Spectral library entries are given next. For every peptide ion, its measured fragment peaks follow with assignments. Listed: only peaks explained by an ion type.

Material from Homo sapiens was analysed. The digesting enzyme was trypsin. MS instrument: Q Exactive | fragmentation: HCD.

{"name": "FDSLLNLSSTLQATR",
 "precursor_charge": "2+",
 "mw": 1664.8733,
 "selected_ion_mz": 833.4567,
 "mass_to_charge": [120.082,173.131,175.120,183.115,200.142,201.123,228.136,235.110,263.104,276.173,332.127,347.212,350.139,428.251,435.227,445.205,463.224,475.266,588.342,673.335,689.390,690.363,776.431,803.432,845.457,846.443,863.469,976.550,1072.584,1073.555,1090.595,1203.683],
 "int": [37,8,16,6,14,15,20,8,19,7,23,13,33,4,11,16,12,10,9,10,11,6,30,6,6,5,100,41,5,8,96,41],
 "assignment": ["F immonium","int. SL-CO","y1","int. SL-H2O","int. LN-CO","int. SL","int. LN","a2","b2","y2","b3-H2O","y3","b3","int. SLLN","a4","b4-H2O","b4","y4","y5","b6-NH3","y6","b6","y7","b7","y8-H2O","y8-NH3","y8","y9","y10-H2O","y10-NH3","y10","y11"]}
P(correct): 0.99

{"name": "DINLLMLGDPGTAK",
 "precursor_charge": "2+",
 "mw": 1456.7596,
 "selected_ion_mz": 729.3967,
 "mass_to_charge": [104.054,129.104,147.114,200.143,201.126,218.151,229.122,230.117,256.133,341.224,343.164,428.253,455.264,456.252,473.278,569.330,588.306,645.327,700.378,758.414,889.455,1002.546],
 "int": [5,7,6,12,59,4,26,54,4,9,66,6,13,32,100,8,5,22,4,25,38,26],
 "assignment": ["M immonium","y1-H2O","y1","y2-H2O","a2","y2","b2","int. GTA","int. PGT","int. INL","b3","a4","y5-H2O","b4","y5","b5","y6","y7","b6","y8","y9","y10"]}
P(correct): 0.99